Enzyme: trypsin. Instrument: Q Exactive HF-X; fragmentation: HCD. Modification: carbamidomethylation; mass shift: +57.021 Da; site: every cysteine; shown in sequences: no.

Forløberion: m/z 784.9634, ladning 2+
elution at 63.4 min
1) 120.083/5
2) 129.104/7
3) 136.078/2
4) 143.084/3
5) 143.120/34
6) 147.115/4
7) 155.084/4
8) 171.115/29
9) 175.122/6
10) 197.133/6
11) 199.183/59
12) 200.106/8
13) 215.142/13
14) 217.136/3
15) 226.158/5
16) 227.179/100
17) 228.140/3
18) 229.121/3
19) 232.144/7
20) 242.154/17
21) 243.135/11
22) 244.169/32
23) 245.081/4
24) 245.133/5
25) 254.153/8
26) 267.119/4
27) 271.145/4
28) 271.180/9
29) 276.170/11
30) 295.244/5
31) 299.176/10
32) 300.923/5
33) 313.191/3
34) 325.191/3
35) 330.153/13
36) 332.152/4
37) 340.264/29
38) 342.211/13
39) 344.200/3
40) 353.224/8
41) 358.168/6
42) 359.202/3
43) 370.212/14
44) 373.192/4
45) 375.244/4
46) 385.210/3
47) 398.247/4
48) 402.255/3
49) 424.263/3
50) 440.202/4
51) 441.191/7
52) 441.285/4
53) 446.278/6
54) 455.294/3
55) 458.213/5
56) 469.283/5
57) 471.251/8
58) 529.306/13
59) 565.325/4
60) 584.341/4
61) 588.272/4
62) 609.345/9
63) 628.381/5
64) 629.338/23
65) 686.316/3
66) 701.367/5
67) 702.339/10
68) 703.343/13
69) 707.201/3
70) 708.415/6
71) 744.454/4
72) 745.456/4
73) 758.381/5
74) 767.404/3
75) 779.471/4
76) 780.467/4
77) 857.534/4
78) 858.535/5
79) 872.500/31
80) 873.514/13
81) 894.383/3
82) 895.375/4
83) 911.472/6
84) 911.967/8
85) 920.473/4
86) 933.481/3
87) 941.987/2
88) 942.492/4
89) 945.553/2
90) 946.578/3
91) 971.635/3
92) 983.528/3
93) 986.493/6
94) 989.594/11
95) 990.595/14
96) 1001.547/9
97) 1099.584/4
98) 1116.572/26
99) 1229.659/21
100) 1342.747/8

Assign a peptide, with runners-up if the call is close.
LLILDEPFVGLDPK
Confidence: 0.99

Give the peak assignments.
y1 = 147.115, y2 = 244.169, y3 = 359.202, y5 = 529.306, y6 = 628.381, y8 = 872.500, y9 = 1001.547, y10 = 1116.572, y11 = 1229.659, y12 = 1342.747, b2 = 227.179, b3 = 340.264, y1-H2O = 129.104, y2-H2O = 226.158, y9-H2O = 983.528, a2 = 199.183, internal-PFV = 344.200, internal-LDE = 358.168, internal-LILD = 455.294, internal-ILDE = 471.251, internal-PFVGLD = 629.338, immonium F = 120.083

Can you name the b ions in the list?
b2 and b3.